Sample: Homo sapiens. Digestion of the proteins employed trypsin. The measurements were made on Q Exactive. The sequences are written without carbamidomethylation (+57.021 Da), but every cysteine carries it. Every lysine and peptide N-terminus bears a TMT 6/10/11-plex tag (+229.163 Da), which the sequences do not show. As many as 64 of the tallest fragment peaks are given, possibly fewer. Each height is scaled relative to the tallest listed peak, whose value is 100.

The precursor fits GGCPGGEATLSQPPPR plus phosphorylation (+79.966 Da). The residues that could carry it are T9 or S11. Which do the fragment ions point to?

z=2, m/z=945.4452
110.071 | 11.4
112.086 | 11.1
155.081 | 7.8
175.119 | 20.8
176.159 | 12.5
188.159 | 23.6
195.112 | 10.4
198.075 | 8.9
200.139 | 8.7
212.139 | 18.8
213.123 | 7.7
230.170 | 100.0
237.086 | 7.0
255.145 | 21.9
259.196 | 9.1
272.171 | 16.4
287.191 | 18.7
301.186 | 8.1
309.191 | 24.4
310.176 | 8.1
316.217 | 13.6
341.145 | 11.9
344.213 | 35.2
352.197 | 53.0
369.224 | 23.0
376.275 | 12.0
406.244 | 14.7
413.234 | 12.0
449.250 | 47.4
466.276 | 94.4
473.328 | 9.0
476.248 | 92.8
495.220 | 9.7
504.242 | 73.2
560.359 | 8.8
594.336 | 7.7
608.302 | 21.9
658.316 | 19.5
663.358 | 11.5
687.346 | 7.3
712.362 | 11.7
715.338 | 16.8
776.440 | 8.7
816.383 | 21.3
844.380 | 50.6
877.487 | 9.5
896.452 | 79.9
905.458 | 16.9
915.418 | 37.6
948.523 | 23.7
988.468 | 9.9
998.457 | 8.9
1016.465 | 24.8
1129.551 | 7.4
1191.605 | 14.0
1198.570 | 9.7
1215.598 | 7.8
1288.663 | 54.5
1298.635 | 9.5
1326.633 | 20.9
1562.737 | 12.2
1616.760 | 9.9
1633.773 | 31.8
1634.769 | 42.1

Site = S11; peptide = GGCPGGEATLS(ph)QPPPR. The site that agrees with b9 at 1016.465 and b10 at 1129.551 is S11 and not T9.

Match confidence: secure
What each peak is:
m/z 112.086: imm R-NH3
m/z 155.081: PG internal
m/z 175.119: y1
m/z 195.112: PP internal
m/z 230.170: whole tag
m/z 255.145: y2-NH3
m/z 259.196: a1
m/z 272.171: y2
m/z 287.191: b1
m/z 316.217: a2
m/z 341.145: PGGE internal
m/z 344.213: b2
m/z 352.197: y3-NH3
m/z 369.224: y3
m/z 449.250: y4-NH3
m/z 466.276: y4
m/z 476.248: a3
m/z 504.242: b3
m/z 594.336: y5
m/z 658.316: b5
m/z 663.358: y6-H3PO4
m/z 687.346: a6
m/z 715.338: b6
m/z 776.440: y7-H3PO4
m/z 816.383: a7
m/z 844.380: b7
m/z 877.487: y8-H3PO4
m/z 896.452: precursor-H3PO4²⁺
m/z 915.418: b8
m/z 948.523: y9-H3PO4
m/z 988.468: a9
m/z 998.457: b9-H2O
m/z 1016.465: b9
m/z 1129.551: b10
m/z 1191.605: y12-H3PO4
m/z 1198.570: b11-H3PO4
m/z 1288.663: y13-H3PO4
m/z 1326.633: b12-H3PO4